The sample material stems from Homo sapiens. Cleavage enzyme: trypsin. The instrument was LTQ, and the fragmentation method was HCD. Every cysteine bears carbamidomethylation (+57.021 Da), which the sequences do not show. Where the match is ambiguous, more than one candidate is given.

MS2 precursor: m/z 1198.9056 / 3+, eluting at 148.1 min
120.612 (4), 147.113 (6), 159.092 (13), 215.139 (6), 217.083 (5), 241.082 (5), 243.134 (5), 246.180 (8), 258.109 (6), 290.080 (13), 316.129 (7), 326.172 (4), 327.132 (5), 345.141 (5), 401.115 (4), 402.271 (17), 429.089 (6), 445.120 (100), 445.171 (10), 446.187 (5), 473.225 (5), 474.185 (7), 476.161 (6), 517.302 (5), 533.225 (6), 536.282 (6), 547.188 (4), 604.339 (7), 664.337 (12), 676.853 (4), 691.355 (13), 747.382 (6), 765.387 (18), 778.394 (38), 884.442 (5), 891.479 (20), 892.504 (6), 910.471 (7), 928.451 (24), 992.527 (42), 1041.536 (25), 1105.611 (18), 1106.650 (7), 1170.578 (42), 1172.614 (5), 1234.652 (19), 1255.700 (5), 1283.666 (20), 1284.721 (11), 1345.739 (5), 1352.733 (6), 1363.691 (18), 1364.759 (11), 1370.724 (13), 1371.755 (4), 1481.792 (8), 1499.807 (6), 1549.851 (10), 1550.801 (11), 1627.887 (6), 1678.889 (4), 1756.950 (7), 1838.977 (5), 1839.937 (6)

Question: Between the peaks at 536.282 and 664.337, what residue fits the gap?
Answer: Between the peaks lies a gap of 128.055, matching glutamine (Q), for which the residue mass is 128.059.

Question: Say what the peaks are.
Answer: 147.113 y1+; 159.092 immonium W; 215.139 internal IT; 217.083 internal SE; 243.134 internal LE; 246.180 y2+; 258.109 internal EQ; 290.080 internal EC; 316.129 internal EW; 327.132 internal SEQ-H2O; 345.141 internal SEQ; 402.271 y4+; 445.171 internal EWE; 473.225 internal EEIT; 474.185 internal SEQE; 476.161 internal CEW; 517.302 y5+; 536.282 b5+; 664.337 b6+; 676.853 b12-H2O++; 691.355 y7+; 747.382 b7-H2O+; 765.387 b7+; 778.394 y8+; 891.479 y9+; 928.451 b8+; 992.527 y10+; 1041.536 b9+; 1105.611 y11+; 1170.578 b10+; 1234.652 y12+; 1283.666 b11+; 1363.691 y13+

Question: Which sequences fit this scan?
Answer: GLIDHQTYLELSEQECEWEEITISSSDGVVK
Conf.: 90%